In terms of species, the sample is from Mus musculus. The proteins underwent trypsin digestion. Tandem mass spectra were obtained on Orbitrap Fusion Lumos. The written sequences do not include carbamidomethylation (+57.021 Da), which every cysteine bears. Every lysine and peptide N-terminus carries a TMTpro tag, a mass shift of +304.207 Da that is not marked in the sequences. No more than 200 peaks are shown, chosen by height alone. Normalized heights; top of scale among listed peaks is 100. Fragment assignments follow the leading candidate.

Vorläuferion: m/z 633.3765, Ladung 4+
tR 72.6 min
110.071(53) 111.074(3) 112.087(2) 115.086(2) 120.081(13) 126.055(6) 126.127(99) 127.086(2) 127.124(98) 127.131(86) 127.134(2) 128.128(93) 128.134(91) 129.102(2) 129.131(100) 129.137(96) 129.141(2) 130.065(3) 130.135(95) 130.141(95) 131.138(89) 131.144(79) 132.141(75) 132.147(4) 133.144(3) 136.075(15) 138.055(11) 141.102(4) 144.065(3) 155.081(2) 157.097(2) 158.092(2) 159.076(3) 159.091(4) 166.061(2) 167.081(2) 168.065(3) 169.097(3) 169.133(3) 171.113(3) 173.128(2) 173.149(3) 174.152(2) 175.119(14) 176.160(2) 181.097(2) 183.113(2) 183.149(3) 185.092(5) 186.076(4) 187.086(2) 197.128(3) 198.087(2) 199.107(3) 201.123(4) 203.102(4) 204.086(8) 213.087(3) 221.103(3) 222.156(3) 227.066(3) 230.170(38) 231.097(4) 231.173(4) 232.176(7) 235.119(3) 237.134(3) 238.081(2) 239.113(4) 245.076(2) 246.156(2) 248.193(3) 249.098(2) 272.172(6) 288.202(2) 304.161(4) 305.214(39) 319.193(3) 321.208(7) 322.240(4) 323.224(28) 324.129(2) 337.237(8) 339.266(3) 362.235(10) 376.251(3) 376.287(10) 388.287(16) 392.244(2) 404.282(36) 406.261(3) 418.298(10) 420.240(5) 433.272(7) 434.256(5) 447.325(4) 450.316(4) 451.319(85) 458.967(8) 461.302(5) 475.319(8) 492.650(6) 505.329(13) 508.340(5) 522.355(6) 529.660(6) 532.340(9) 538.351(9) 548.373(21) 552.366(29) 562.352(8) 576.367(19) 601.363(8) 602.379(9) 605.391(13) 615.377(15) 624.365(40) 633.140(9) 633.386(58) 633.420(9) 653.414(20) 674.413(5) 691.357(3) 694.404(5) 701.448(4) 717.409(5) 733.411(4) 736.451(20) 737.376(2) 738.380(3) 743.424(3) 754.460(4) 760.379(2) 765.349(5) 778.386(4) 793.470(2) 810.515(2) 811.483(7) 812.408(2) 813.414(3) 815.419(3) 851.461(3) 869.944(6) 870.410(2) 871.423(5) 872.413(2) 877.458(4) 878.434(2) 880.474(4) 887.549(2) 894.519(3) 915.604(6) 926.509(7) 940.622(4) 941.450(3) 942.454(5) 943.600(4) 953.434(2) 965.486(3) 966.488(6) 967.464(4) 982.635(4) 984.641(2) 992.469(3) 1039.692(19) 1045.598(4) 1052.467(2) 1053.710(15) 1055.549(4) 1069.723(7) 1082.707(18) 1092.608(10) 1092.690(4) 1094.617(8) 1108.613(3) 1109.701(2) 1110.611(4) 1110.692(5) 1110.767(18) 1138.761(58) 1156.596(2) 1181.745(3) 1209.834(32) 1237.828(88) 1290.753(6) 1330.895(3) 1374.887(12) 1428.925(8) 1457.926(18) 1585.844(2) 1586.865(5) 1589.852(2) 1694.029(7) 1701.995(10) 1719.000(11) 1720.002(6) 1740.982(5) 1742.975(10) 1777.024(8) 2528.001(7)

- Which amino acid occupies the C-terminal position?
  Lysine, K.

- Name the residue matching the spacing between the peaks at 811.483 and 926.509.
  It works out to 115.026, which fits aspartate (D) (residue mass 115.027).

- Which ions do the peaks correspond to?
  451.32: y(1) +K, 552.37: y(2) +T, 653.41: y(3) +T, 754.46: y(4) +T, 811.48: y(5) +G, 926.51: y(6) +D, 1055.55: y(7) +E, 1156.60: y(8) +T, 404.28: b(1) +V, 337.24: b(3)^2 +LR, 940.62: b(6) +PGL, 1039.69: b(7) +V, 1138.76: b(8) +V, 1237.83: b(9) +V, 1374.89: b(10) +H, 458.97: b(10)^3, 492.65: b(11)^3 +T, 1777.02: b(14) +EDG, 736.45: y(4)-H2O, 793.47: y(5)-H2O, 810.52: b(5)-NH3, 1457.93: b(11)-H2O, 1702.00: b(13)-H2O, 376.29: a(1), 1110.77: a(8), 1209.83: a(9), 127.09: PG-CO internal, 155.08: PG internal, 159.08: GT internal, 171.11: GL internal, 185.09: TT-H2O internal, 203.10: TT internal, 213.09: TE-H2O internal, 221.10: HT-H2O internal, 227.07: ED-H2O internal, 231.10: TE internal, 237.13: VH internal, 239.11: HT internal, 245.08: ED internal, 110.07: immonium H, 112.09: immonium R-NH3, 305.21: tag ion, 126.13: reporter, 127.12: reporter, 127.13: reporter, 127.13: reporter, 128.13: reporter, 128.13: reporter, 129.13: reporter, 129.14: reporter, 129.14: reporter, 130.14: reporter, 130.14: reporter, 131.14: reporter, 131.14: reporter, 132.14: reporter, 132.15: reporter, 133.14: reporter, 111.07: immonium H+i

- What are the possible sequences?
  VLRPGLVVVHTEDGTTTK
Probability: 99%
Other contenders: none

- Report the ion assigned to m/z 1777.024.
  Ion: b(14). m/z: 1777.024. Corresponds to the first 14 residues (VLRPGLVVVHTEDG), charge 1+.

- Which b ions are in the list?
  b1, b3, b6, b7, b8, b9, b10, b11 and b14.

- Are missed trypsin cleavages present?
  There are none.